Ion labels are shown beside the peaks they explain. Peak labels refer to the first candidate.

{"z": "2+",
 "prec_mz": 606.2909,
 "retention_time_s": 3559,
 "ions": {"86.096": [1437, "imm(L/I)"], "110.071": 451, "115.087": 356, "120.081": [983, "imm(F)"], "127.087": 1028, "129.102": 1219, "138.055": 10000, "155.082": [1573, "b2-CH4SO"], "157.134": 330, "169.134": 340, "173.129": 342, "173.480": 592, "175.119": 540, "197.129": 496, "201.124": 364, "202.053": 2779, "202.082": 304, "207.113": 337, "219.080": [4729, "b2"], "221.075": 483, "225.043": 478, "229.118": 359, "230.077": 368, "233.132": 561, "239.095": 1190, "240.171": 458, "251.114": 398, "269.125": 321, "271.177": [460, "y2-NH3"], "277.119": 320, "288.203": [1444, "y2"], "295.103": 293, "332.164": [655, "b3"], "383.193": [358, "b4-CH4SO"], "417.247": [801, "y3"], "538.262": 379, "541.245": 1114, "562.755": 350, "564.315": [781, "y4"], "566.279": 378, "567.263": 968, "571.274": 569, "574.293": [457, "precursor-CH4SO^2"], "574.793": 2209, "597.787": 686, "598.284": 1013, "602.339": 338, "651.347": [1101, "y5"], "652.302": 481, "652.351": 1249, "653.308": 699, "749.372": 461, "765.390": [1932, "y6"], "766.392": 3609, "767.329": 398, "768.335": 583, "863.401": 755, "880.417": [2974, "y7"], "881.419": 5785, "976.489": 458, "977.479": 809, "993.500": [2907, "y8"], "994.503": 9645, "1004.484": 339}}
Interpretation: AM[Oxidation]LDNSFERL
Estimated confidence: 99%
Elemental formula: C51H82N14O18S; Calculated mass: 1210.5652 Da; Error: +1.7 ppm; Share of listed intensity explained: 28%; Bonds covered: 7 of 9; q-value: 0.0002; Protein: R3H domain-containing protein 4 (R3HDM4, Q96D70); Position in protein: 211-220; Species: Homo sapiens; Neutral mass: 1210.567 Da; Residues the ladder does not order: A1-M2, R9-L10

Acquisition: The material is from Homo sapiens. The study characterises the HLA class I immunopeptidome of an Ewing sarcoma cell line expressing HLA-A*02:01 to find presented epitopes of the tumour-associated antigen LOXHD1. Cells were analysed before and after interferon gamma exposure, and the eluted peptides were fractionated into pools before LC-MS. Sample conditions: run type: fraction series; strain: SK-N-MC expressing HLA-A*02:01; material: cells; health: Ewing sarcoma; treatment: interferon gamma; dose: 100 IU/mL; time: 24 h; extract: HLA class I peptides (bb7.2 immunoprecipitation); fraction: 3. A protease was not used on the sample before the peptides were measured. How were the spectra acquired? On Orbitrap Fusion, using HCD.